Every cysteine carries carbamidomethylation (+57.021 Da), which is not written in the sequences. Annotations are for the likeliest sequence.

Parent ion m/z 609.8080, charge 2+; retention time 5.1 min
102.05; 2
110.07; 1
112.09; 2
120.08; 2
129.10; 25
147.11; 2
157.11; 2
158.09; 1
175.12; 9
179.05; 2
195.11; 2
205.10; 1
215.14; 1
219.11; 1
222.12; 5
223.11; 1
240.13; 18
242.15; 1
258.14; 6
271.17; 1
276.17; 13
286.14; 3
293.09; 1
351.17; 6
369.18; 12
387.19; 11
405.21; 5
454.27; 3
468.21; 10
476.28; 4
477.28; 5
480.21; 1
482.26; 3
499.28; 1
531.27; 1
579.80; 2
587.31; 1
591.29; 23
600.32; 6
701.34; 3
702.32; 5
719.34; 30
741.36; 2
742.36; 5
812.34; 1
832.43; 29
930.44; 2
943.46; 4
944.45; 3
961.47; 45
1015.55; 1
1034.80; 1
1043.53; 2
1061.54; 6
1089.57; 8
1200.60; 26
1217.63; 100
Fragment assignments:
- 961.47: y7
- 719.34: y5
- 832.43: y6
- 591.29: y4
- 240.13: b2-H2O
- 276.17: y2
- 369.18: b3-H2O
- 387.19: b3
- 175.12: y1
- 1089.57: y8
- 351.17: y5-H2O²⁺
- 258.14: b2
- 405.21: y3
- 702.32: y5-NH3
- 482.26: b4-H2O
- 701.34: y5-H2O
- 944.45: y7-NH3
- 157.11: y1-H2O
- 112.09: imm R-NH3
- 102.05: a1
- 158.09: y1-NH3
- 242.15: internal-IQ
- 499.28: internal-KEIQ
Proposed sequence: EKEIQWETR
Reliability: 99%
Other contenders: none
Mods: none; Formula: C53H83N15O18; Theoretical neutral mass: 1217.6041 Da; Explained intensity: 51%; Bonds covered: 8 of 8; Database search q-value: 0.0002; Neutral mass: 1217.601 Da; Residues whose order the peaks leave open: none

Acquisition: Conditions of this sample: material: cells. Digestion was done with trypsin. The mass spectrometer was Orbitrap Fusion Lumos.